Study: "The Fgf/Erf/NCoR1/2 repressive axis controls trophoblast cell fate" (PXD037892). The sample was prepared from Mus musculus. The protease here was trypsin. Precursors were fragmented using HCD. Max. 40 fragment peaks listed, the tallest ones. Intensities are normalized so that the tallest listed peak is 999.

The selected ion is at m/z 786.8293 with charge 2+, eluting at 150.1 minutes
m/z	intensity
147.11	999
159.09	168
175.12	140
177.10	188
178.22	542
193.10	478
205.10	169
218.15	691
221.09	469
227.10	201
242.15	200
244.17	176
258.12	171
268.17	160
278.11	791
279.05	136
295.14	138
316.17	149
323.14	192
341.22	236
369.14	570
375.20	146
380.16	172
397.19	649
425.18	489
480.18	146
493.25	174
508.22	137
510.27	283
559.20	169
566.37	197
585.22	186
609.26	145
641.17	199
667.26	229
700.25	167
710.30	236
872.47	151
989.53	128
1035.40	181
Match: GYGFITFSDSEC[Trioxidation]AK
Probability: 0.90
PTMs: trioxidation on C12
Elemental formula: C68H97N15O26S
Calculated mass: 1571.6450 Da
Mass error: -0.6 ppm
Matched intensity: 55%
Cleavages seen: 9 of 13
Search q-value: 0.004
From protein: RNA-binding protein 39 (Rbm39, Q8VH51)
Taxon: Mus musculus
Observed mass: 1571.644 Da
Order taken from the database: G1-Y2, T6-S8, S10-E11
Annotation:
147.11	999	y(1)
159.09	168	n/a
175.12	140	n/a
177.10	188	internal GF-CO
178.22	542	n/a
193.10	478	a(2)
205.10	169	internal GF
218.15	691	y(2)
221.09	469	b(2)
227.10	201	n/a
242.15	200	n/a
244.17	176	n/a
258.12	171	n/a
268.17	160	n/a
278.11	791	b(3)
279.05	136	n/a
295.14	138	n/a
316.17	149	n/a
323.14	192	n/a
341.22	236	n/a
369.14	570	y(3)
375.20	146	n/a
380.16	172	n/a
397.19	649	a(4)
425.18	489	b(4)
480.18	146	y(4)-H2O
493.25	174	n/a
508.22	137	n/a
510.27	283	n/a
559.20	169	n/a
566.37	197	n/a
585.22	186	y(5)
609.26	145	n/a
641.17	199	n/a
667.26	229	n/a
700.25	167	y(6)
710.30	236	n/a
872.47	151	n/a
989.53	128	n/a
1035.40	181	y(9)